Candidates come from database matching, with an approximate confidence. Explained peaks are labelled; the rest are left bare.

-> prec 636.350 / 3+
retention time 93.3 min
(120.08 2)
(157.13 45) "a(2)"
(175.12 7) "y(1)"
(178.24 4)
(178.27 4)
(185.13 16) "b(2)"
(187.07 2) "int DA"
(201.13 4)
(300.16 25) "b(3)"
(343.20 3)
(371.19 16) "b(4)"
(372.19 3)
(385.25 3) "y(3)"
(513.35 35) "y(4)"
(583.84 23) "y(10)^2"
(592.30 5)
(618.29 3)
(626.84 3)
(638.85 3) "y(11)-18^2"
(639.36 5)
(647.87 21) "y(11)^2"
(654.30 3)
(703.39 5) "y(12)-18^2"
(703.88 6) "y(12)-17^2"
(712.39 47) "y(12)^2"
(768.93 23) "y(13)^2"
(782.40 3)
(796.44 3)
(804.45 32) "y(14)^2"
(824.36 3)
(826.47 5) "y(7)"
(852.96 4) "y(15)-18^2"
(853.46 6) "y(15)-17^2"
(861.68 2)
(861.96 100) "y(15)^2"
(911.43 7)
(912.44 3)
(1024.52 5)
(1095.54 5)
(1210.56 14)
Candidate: AIDAIEQPSRPTDKPLR (99%)
Modified residues: none
Calculated mass: 1906.0272 Da
Explained intensity: 83%
Cleavages seen: 10 of 16
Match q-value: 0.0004

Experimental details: The sample: organism: Saccharomyces cerevisiae. The peptides come from proteins digested with trypsin. Fragment ions were generated by HCD.